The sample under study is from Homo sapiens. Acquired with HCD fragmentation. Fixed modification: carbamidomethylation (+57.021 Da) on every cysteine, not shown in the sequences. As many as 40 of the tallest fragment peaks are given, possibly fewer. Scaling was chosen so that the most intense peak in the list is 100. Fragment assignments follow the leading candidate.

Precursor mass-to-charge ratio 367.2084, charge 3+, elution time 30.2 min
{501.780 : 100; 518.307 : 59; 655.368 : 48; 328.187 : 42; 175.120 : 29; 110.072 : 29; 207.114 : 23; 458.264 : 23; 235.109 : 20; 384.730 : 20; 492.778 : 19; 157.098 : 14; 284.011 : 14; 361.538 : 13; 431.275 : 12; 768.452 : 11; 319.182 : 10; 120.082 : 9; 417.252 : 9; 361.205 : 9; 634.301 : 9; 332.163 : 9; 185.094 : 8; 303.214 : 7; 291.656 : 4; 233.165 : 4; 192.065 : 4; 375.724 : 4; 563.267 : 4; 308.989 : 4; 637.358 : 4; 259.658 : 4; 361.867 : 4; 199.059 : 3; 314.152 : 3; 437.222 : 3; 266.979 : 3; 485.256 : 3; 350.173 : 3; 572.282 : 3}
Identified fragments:
175.120: y(1)
303.214: y(2)
431.275: y(3)
518.307: y(4)
259.658: y(4)^2
655.368: y(5)
328.187: y(5)^2
768.452: y(6)
384.730: y(6)^2
458.264: y(7)^2
501.780: y(8)^2
185.094: b(2)
332.163: b(3)
291.656: b(5)^2
637.358: y(5)-18
319.182: y(5)-18^2
375.724: y(6)-18^2
492.778: y(8)-18^2
314.152: b(3)-18
157.098: a(2)
361.205: p-18^3
207.114: SF-28 internal
235.109: SF internal
485.256: SFIH internal
110.072: immonium H
120.082: immonium F
Call: PSFIHSQKR
Match probability: 99%
Elemental formula: C49H78N16O13 | Precursor error: +9.0 ppm | Species: Homo sapiens | Order taken from the database: none